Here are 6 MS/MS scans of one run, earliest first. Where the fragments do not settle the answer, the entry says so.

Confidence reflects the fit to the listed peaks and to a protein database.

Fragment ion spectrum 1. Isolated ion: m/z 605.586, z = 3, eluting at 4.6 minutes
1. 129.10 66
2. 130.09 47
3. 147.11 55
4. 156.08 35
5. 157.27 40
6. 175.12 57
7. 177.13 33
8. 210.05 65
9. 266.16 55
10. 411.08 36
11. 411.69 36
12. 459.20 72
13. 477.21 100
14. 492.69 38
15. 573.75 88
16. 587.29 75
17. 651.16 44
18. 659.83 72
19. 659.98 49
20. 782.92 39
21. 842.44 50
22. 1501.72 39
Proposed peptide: unknown

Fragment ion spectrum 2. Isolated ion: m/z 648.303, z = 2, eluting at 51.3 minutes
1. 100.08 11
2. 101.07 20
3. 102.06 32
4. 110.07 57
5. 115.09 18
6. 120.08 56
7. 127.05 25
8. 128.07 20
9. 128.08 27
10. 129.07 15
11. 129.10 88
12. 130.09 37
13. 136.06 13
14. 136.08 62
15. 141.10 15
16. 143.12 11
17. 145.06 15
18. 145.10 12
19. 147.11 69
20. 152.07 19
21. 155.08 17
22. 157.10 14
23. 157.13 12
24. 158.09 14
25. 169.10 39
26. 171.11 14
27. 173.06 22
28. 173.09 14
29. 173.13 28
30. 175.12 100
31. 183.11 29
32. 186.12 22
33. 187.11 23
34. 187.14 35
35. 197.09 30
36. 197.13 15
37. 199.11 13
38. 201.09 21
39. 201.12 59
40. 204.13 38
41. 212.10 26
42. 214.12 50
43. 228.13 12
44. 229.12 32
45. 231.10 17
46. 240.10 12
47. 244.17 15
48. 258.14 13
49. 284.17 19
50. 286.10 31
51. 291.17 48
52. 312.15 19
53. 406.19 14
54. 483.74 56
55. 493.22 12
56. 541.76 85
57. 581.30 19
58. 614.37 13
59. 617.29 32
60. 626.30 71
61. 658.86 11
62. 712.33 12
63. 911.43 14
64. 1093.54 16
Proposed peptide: not identified

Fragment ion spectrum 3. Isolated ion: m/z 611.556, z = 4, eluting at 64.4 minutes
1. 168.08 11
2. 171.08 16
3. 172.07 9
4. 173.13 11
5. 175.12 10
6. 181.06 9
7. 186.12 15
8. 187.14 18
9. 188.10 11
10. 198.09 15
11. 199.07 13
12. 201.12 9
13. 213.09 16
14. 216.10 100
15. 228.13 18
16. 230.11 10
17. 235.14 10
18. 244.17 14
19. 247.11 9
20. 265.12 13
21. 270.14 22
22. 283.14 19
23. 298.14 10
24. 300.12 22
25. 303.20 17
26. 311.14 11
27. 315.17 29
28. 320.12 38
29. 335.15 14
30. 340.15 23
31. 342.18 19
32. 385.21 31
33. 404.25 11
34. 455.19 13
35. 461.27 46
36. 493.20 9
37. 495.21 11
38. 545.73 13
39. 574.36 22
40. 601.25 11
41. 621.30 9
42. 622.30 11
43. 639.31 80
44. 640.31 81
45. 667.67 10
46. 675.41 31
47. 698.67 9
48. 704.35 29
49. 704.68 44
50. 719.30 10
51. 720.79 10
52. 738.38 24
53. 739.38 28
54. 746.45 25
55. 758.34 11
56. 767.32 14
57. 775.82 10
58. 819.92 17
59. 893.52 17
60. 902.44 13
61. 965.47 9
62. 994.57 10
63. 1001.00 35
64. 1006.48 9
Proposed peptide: no peptide assigned

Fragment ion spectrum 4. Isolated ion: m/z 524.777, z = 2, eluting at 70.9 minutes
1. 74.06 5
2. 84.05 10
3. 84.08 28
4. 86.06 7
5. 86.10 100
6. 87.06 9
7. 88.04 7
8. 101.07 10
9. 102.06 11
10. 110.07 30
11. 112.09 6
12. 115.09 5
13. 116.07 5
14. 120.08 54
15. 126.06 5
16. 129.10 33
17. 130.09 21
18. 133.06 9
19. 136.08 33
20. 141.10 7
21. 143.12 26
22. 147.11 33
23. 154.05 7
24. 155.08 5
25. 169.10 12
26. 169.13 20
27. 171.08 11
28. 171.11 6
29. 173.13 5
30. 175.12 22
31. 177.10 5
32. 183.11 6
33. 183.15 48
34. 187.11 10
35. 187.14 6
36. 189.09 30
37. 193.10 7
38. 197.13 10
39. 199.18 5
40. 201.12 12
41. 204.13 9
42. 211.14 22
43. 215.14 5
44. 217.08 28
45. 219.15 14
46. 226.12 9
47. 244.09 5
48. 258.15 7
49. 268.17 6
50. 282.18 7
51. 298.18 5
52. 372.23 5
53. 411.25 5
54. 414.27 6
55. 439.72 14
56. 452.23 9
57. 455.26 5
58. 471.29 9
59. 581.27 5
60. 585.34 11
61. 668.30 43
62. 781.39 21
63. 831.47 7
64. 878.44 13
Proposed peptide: GLPLSEYNR (90%)
Formula: C46H73N13O15 | Calculated monoisotopic mass: 1047.5349 Da | Backbone bonds with an ion: 6 of 8
Assignments:
mz,ion
84.05,immonium E-H2O
86.10,immonium L/I
87.06,immonium N
102.06,immonium E
112.09,immonium R-NH3
136.08,immonium Y
143.12,a2
171.11,b2
175.12,y1
268.17,b3
298.18,internal PLS
439.72,y7^2
452.23,y3
581.27,y4
668.30,y5
781.39,y6
878.44,y7

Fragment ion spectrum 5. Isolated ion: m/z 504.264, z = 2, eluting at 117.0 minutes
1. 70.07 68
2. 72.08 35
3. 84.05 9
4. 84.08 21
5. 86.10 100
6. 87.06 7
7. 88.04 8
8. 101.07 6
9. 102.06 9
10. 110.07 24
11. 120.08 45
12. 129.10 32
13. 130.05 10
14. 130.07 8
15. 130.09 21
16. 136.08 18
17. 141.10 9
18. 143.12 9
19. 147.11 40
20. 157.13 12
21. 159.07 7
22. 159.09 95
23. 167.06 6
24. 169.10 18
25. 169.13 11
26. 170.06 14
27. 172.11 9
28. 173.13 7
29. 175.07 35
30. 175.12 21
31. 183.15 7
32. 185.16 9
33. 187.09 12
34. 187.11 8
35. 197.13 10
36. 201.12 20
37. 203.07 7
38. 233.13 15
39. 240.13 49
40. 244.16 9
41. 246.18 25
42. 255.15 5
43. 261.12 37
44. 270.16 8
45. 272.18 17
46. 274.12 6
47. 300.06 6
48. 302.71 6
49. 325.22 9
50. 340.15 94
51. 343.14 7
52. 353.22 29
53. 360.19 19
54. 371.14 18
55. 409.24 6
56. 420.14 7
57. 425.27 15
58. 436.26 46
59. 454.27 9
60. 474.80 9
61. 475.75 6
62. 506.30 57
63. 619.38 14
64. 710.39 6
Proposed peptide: DSWIPYVK (95%)
Formula: C49H70N10O13 | Calculated monoisotopic mass: 1006.5124 Da | Backbone bonds with an ion: 6 of 7
Assignments:
mz,ion
70.07,immonium P
72.08,immonium V
84.08,immonium K-NH3
86.10,immonium L/I
88.04,a1
129.10,y1-H2O
130.09,y1-NH3
136.08,immonium Y
147.11,y1
159.09,immonium W
175.07,a2
203.07,b2
233.13,internal PY-CO
246.18,y2
261.12,internal PY
274.12,internal SW
360.19,internal PYV
371.14,b3-H2O
409.24,y3
506.30,y4
619.38,y5

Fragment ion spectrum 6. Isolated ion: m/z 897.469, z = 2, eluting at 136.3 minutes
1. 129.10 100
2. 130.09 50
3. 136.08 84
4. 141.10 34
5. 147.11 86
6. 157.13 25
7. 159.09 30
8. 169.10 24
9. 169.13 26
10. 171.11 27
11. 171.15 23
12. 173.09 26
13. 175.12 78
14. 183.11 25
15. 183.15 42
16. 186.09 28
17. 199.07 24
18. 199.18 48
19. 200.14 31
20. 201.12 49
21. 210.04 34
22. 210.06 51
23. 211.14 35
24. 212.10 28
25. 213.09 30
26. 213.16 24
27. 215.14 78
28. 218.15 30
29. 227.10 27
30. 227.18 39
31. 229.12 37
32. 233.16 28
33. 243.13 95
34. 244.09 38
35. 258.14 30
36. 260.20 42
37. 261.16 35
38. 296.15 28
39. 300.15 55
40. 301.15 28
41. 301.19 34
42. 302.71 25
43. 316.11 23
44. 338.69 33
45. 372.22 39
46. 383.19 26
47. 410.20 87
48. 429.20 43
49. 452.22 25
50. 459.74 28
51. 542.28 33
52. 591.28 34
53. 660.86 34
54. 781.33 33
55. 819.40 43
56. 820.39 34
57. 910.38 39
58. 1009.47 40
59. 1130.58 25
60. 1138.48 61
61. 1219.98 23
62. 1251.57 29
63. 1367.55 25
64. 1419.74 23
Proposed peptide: no reliable match

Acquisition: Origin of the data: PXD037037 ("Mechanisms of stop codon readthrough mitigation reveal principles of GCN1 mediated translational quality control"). The study's record names Caenorhabditis elegans and Homo sapiens. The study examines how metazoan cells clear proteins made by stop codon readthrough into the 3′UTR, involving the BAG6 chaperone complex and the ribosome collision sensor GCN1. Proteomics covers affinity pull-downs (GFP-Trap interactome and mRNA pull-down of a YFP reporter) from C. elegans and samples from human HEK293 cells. The peptides come from proteins digested with trypsin. The peptide ions were fragmented by HCD; the mass spectrometer was Q Exactive HF.